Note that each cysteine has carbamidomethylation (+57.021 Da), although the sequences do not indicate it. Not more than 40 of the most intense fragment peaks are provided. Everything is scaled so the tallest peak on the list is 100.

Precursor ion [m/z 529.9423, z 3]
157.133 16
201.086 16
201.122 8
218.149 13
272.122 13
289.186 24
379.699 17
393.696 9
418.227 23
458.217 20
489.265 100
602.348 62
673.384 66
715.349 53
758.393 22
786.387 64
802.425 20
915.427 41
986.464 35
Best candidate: FERPAGGAEAIAEAAK, very high, 99%
Mods: none
Molecular formula: C69H110N20O23
Calculated monoisotopic mass: 1586.8053 Da
Error: -0.1 ppm
Share of listed intensity explained: 95%
Backbone bonds with an ion: 8 of 15
What each peak is: 218.149: y(2) | 289.186: y(3) | 418.227: y(4) | 489.265: y(5) | 602.348: y(6) | 673.384: y(7) | 802.425: y(8) | 715.349: b(7) | 786.387: b(8) | 393.696: b(8)(2+) | 915.427: b(9) | 458.217: b(9)(2+) | 986.464: b(10) | 201.122: y(2)-NH3 | 758.393: a(8) | 201.086: internal AE | 272.122: internal AEA

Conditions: Digest: trypsin. Source instrument: Q Exactive HF.